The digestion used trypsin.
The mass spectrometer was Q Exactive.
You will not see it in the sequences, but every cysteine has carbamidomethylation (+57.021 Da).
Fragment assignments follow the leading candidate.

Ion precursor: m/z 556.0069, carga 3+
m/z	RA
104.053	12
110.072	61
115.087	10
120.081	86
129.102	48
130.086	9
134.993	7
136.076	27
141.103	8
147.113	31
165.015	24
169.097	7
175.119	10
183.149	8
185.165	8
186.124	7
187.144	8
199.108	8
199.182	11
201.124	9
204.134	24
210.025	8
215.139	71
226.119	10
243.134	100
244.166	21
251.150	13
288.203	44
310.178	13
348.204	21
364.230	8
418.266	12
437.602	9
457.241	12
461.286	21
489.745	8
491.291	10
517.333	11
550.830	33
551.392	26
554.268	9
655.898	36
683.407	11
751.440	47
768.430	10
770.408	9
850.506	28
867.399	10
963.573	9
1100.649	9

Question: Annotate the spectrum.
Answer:
mz,ion
147.113,y1
204.134,y2
418.266,y4
517.333,y5
751.440,y7
850.506,y8
1100.649,y10
550.830,y10++
655.898,y12++
437.602,y12+++
243.134,b2
129.102,y1-H2O
130.086,y1-NH3
186.124,y2-H2O
201.124,y4-NH3++
215.139,a2
251.150,internal IH
348.204,internal PIH
364.230,internal IHI
461.286,internal IPIH
110.072,H immonium

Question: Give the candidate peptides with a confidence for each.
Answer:
1. IEIPIHIVPHVTIGK, probability 0.99